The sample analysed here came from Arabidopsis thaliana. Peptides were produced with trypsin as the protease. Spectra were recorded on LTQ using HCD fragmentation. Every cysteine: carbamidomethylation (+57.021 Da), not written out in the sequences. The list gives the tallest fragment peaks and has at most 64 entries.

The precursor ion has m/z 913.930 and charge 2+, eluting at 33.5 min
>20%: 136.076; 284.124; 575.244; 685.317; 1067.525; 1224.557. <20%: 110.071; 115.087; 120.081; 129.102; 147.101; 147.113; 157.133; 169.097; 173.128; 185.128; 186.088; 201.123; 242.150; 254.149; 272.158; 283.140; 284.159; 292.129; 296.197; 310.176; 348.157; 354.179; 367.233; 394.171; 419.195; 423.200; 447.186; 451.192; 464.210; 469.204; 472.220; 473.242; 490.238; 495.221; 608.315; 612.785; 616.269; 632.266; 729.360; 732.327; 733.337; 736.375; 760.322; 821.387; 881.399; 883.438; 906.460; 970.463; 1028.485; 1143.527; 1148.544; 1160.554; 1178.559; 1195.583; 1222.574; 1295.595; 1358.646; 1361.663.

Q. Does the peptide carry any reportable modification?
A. Yes, the peptide has oxidation on M5 and oxidation on M9.

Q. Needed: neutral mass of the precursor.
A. 1825.845 Da. Working: subtract the proton mass 1.00728 from the m/z, then multiply by 2.

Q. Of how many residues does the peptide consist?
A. Its length is 17 residues.

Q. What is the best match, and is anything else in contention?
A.
* AISLM[+15.9949]APVM[+15.9949]GSEITCSK (strong)

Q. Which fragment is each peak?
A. {"147.11": "y1", "394.17": "y3", "495.22": "y4", "608.32": "y5", "881.40": "y8", "1224.56": "y11", "612.79": "y11++", "1295.60": "y12", "185.13": "b2", "272.16": "b3", "129.10": "y1-H2O", "1160.55": "y11-CH4SO", "254.15": "b3-H2O", "367.23": "b4-H2O", "157.13": "a2"}

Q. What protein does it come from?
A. Serine/threonine-protein phosphatase 2A 65 kDa regulatory subunit A alpha isoform (PP2AA1, Q38845), residues 498 to 514.

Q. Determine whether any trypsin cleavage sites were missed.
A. The peptide contains none.

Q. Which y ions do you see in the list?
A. y1, y3, y4, y5, y8, y11 and y12.